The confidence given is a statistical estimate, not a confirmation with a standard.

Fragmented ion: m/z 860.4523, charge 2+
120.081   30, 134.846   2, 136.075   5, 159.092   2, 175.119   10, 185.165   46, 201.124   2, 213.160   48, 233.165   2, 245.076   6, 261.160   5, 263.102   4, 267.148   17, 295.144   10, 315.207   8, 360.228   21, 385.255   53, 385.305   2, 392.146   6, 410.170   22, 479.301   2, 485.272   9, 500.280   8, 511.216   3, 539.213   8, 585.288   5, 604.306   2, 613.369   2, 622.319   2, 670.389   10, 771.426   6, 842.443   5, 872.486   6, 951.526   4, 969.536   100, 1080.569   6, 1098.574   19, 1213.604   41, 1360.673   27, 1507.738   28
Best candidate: VIFFDEPTTGLDPIR (99%)
Formula: C80H122N18O24; Calculated monoisotopic mass: 1718.8879 Da; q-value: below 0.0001; Protein's organism: Paracoccus denitrificans; Order not shown by the fragments: V1-I2, P13-I14
Ion assignments:
175.12	y1
385.26	y3
500.28	y4
613.37	y5
670.39	y6
872.49	y8
969.54	y9
485.27	y9++
1098.57	y10
1213.60	y11
1360.67	y12
1507.74	y13
213.16	b2
360.23	b3
622.32	b5
951.53	y9-H2O
1080.57	y10-H2O
604.31	b5-H2O
185.17	a2
233.17	internal IF-CO
245.08	internal DE
261.16	internal IF
263.10	internal FD
267.15	internal FF-CO
295.14	internal FF
392.15	internal FDE
410.17	internal FFD
539.21	internal FFDE
585.29	internal PTTGLD
120.08	imm F

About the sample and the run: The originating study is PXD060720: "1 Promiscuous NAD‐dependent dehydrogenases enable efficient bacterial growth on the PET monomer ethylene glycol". The specimen is from Paracoccus denitrificans SD1. The sample: material: cells. Protein digestion was performed with trypsin. For these measurements the instrument was Orbitrap Exploris 480 and fragmentation was done by HCD.